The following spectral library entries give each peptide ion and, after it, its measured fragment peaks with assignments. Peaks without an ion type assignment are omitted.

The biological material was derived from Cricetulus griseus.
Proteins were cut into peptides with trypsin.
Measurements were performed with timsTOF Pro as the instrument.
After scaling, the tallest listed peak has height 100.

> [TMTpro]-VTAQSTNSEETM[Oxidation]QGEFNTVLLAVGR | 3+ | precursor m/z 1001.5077
* 101.0720|16 = Q immonium
* 175.1200|37 = y1
* 232.1420|33 = y2
* 331.2100|24 = y3
* 402.2450|65 = y4
* 404.2820|16 = b1
* 515.3320|44 = y5
* 576.3600|22 = b3
* 628.4100|100 = y6
* 704.4250|64 = b4
* 727.4770|21 = y7
* 775.8980|12 = y14^2
* 791.4470|37 = b5
* 828.5230|28 = y8
* 874.4850|21 = b6-H2O
* 892.5090|32 = b6
* 942.5730|53 = y9
* 1006.5510|43 = b7
* 1089.6400|23 = y10
* 1093.5710|32 = b8
* 1218.6790|16 = y11
* 1222.6080|29 = b9
* 1275.7010|30 = y12
* 1403.7750|24 = y13
* 1434.7150|13 = b11-H2O
* 1452.7050|25 = b11
* 1533.7729|14 = y14-NH3
* 1582.7430|12 = b12-NH3
* 1784.8250|35 = b14
* 1895.8590|13 = b15-H2O
* 2258.0229|36 = b18-H2O
* 2276.0271|32 = b18
Chance of being right: 99%

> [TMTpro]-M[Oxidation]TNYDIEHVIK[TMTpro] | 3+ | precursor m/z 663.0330
* 110.0730|100 = H immonium
* 136.0750|42 = Y immonium
* 451.3190|18 = y1
* 452.2530|5 = b1
* 564.4030|40 = y2
* 603.3410|7 = b3-CH4SO
* 667.3410|8 = b3
* 717.9110|3 = y9^2
* 759.4240|4 = y10-H2O^2
* 800.5300|15 = y4
* 881.4350|27 = b5-CH4SO
* 945.4320|17 = b5
* 1042.6620|5 = y6
* 1123.5649|6 = b7-CH4SO
* 1187.5460|6 = b7
* 1359.6790|10 = b9-CH4SO
Chance of being right: 99%